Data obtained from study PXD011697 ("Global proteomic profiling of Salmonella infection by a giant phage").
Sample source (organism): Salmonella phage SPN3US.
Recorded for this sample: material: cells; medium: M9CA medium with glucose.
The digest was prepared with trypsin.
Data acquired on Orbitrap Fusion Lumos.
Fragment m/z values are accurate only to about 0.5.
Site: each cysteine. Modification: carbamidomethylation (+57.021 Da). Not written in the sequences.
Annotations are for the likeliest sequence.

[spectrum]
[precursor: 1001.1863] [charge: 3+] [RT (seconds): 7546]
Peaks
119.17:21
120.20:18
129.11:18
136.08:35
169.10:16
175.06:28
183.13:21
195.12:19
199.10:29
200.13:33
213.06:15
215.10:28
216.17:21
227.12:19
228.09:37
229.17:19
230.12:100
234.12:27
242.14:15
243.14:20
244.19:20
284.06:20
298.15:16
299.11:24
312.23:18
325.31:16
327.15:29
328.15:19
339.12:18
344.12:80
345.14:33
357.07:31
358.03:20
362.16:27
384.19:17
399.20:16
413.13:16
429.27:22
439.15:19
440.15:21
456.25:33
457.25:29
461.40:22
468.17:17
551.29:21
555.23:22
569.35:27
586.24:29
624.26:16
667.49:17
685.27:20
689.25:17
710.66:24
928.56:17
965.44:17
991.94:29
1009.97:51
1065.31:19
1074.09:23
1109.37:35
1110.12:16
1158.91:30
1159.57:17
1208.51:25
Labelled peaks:
ion	m/z
b2	230.12
b3	344.12
y17(2+)	1009.97
y19(2+)	1109.37
imm(Y)	136.08
y20(2+)	1158.91
b3-17	327.15
b5	586.24
y2	234.12
y3	362.16
y21(2+)	1208.51
y18(2+)	1074.09
b4-17	440.15
b6	685.27
y1-18	129.11
b9-18	965.44
y16(2+)	928.56
y5	624.26
b2-17	213.06
Ranking:
1. TQNLEVVAQYQFDFGLRPAISYVQSK (prob. 0.99)
Modified residues: none | Chemical formula: C137H209N35O41 | Monoisotopic mass: 3000.5345 Da | Precursor mass error: +0.8 ppm | Matched intensity: 39% | Backbone bonds with an ion: 11 of 25 | Order not fixed by the main ion series: T1-Q2, L4-E5, Q11-S21, Y22-V23, S25-K26